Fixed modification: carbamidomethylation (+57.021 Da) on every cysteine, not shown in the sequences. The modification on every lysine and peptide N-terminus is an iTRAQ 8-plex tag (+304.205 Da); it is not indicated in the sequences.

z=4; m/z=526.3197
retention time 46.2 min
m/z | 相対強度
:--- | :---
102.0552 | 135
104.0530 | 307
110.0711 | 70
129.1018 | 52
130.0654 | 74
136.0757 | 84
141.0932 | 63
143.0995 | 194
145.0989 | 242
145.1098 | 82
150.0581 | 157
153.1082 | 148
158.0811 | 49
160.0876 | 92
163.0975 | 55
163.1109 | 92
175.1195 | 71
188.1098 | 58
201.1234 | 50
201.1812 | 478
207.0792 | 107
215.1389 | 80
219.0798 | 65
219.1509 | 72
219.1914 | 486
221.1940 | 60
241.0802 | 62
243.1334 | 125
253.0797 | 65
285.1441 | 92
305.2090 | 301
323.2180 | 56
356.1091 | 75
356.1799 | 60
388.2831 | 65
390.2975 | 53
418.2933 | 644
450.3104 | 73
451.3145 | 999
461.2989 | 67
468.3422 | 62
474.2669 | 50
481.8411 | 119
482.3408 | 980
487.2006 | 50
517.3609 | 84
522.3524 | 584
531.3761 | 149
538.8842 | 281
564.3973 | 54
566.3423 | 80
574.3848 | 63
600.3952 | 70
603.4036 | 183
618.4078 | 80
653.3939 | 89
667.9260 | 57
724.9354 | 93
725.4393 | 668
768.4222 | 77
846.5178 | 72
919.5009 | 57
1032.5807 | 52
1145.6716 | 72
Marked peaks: 451.3145: y1; 522.3524: y2; 653.3939: y3; 768.4222: y4; 418.2933: b1; 531.3761: b2; 482.3408: b3(2+); 538.8842: b4(2+); 603.4036: b5(2+); 667.9260: b6(2+); 725.4393: b7(2+); 390.2975: a1; 215.1389: internal LE-28; 243.1334: internal LE; 487.2006: internal LEED; 102.0552: immonium E; 104.0530: immonium M; 305.2090: whole tag
Top candidate: IIKLEEDMAK (secure)
Elemental formula: C73[13C]21H164N21[15N]3O26S; Intensity explained: 56%; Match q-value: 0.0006

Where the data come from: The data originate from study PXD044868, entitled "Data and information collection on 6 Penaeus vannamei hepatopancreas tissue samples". Sample source (organism): Penaeus vannamei. Protein cleavage by trypsin. The spectra were recorded on Q Exactive HF.